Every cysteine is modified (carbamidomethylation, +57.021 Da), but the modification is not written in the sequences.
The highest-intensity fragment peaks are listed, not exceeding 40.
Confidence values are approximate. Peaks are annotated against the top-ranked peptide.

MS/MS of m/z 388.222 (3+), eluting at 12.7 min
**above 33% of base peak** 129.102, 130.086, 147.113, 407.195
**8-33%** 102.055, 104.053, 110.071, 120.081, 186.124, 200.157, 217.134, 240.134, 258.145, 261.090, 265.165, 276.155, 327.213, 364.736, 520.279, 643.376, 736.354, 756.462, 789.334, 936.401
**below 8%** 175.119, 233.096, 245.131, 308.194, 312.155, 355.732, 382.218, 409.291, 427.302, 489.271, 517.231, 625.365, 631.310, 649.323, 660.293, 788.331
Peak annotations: 102.06 (imm E), 104.05 (imm M), 129.10 (y1-H2O+), 130.09 (y1-NH3+), 147.11 (y1+), 186.12 (b2+), 217.13 (int IM-CO), 233.10 (int ME-CO), 245.13 (int IM), 258.15 (y2-H2O+), 261.09 (int ME), 276.16 (y2+), 382.22 (p-H2O+++), 407.20 (y3+), 409.29 (b4-H2O+), 427.30 (b4+), 489.27 (y8++), 520.28 (y4+), 625.37 (b6-H2O+), 631.31 (y5-H2O+), 643.38 (b6+), 649.32 (y5+), 736.35 (y6+), 756.46 (b7+)
Possible sequences: {"GKKLSEIMEK": 0.99}
Calculated monoisotopic mass: 1161.6427 Da
Matched intensity: 74%
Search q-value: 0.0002
Protein: Adenylate kinase isoenzyme 1 (AK1, P00568)
Location: 54-63
Taxon: Homo sapiens

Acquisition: Sample source (organism): Homo sapiens. Conditions of this sample: material: right atrium biopsy; clinical group: mitral valve regurgitation; fraction: 7. Digestion enzyme: trypsin. Fragmentation by HCD; spectra measured on Q Exactive.